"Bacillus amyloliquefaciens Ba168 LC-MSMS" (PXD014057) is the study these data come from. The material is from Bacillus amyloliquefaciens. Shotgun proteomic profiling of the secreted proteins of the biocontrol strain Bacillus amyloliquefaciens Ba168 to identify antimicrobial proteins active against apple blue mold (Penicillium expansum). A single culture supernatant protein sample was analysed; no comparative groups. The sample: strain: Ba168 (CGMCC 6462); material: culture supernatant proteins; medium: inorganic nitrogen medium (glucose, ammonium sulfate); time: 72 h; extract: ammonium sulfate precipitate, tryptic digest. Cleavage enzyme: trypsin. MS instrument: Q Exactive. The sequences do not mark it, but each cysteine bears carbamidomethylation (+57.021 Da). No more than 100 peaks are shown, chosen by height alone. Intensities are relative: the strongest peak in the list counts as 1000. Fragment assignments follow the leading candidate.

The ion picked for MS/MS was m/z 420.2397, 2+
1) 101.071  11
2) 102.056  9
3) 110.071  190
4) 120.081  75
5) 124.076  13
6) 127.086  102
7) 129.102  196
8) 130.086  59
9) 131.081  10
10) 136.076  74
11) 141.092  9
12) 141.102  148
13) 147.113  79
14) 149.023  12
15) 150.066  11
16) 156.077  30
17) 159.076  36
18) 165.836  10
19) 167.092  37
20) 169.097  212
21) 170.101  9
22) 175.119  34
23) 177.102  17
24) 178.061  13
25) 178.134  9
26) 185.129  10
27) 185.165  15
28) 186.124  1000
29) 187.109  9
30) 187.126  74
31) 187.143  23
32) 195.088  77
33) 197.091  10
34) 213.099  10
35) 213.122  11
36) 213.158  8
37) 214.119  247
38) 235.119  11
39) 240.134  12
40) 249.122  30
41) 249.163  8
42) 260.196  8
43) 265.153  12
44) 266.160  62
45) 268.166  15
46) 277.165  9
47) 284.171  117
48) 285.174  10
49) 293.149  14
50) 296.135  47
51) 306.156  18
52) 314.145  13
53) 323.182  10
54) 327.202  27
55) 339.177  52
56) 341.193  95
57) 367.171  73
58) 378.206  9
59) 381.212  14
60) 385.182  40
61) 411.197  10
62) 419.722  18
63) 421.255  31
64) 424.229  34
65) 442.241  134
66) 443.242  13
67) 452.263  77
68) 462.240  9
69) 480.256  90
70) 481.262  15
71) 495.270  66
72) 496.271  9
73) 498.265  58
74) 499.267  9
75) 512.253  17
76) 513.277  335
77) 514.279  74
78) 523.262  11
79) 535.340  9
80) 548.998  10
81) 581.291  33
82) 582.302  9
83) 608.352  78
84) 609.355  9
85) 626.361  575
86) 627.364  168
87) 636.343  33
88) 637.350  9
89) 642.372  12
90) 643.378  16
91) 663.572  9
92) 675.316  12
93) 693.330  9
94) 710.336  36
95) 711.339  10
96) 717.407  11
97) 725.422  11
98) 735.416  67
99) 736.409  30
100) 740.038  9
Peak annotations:
  147.113 y1+
  284.171 y2+
  341.193 y3+
  442.241 y4+
  513.277 y5+
  626.361 y6+
  725.422 y7+
  214.119 b2+
  327.202 b3+
  129.102 y1-H2O+
  130.086 y1-NH3+
  266.160 y2-H2O+
  323.182 y3-H2O+
  424.229 y4-H2O+
  495.270 y5-H2O+
  608.352 y6-H2O+
  197.091 b2-NH3+
  381.212 b4-NH3+
  186.124 a2+
  131.081 TG-CO internal
  159.076 TG internal
  167.092 GH-CO internal
  185.129 IA internal
  185.165 VI-CO internal
  195.088 GH internal
  213.158 VI internal
  296.135 TGH internal
  367.171 ATGH internal
  110.071 Imm-H
  187.126 a2+ 13C
  285.174 y2+ 13C
  443.242 y4+ 13C
  496.271 y5-H2O+ 13C
  514.279 y5+ 13C
  609.355 y6-H2O+ 13C
  627.364 y6+ 13C
Interpretation: NVIATGHK 0.99
PTMs: none | Error: -1.5 ppm | Intensity explained: 69% | Bond coverage: 7 of 7 | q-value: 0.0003 | From protein: Gfo/Idh/MocA family oxidoreductase (PV946_18580, A0A9Q3QK95) | Order not fixed by the main ion series: none